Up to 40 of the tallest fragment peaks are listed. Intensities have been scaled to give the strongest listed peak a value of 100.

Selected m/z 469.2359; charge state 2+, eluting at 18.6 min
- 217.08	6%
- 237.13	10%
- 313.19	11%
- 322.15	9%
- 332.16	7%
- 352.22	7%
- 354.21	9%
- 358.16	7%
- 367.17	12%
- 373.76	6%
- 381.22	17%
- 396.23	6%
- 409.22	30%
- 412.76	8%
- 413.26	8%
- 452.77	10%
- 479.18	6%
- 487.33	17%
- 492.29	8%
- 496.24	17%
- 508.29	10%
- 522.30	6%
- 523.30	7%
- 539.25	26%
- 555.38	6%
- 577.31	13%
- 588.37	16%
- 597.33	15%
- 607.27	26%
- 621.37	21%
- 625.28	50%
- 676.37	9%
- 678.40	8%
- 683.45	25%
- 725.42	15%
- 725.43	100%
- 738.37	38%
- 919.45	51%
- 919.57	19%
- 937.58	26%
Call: QAIEDFSK 99%
Mods: none; Formula: C41H64N10O15; Calculated mass: 936.4553 Da; Cleavages seen: 4 of 7; Taxon: Brucella abortus; Observed mass: 936.457 Da; Order not shown by the fragments: Q1-A2, F6-K8
Annotation:
625.28,y5
738.37,y6
607.27,y5-H2O
539.25,b5-H2O
381.22,y3
496.24,y4
313.19,b3
358.16,int IED
479.18,int EDFS
Likely interfering peptide: LVHTGLIGK (2+, m/z 469.30): y5 487.33, b5 508.29, y6 588.37, b6 621.37, y7 725.43

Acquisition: This sample is of Brucella abortus origin. Sample details: material: cell lysate; extract: Strep-tag affinity pull-down of MpcA (MagStrep XT beads). Enzymatic digestion was performed using trypsin. The experiment used timsTOF Pro as its mass spectrometer.